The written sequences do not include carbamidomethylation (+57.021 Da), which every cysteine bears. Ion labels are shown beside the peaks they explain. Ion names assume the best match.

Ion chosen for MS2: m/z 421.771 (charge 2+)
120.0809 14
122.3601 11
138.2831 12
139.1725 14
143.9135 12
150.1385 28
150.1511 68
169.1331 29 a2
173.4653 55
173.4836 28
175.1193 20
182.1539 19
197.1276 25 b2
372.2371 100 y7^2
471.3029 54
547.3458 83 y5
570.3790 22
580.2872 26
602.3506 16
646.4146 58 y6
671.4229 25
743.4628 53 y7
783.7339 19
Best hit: VPVLVSTK [probable, 90%]
Modified residues: none
Calculated mass: 841.5273 Da
Intensity explained: 44%
From protein: Ribosome biogenesis protein RLP24 (rlp24, B6K6Q6)
Species: Schizosaccharomyces japonicus
Observed mass: 841.527 Da
Order not fixed by the main ion series: L4-K8

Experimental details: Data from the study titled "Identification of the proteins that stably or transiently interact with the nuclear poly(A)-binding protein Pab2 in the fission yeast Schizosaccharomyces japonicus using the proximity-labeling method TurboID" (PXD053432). Taxon: Schizosaccharomyces japonicus. Sample conditions: material: vegetative cells; genotype: parental strain (untagged); treatment: no bait (parental control); extract: streptavidin enrichment of biotinylated proteins. Protease used: trypsin. The instrument in this experiment was Orbitrap Fusion; ions were fragmented by HCD.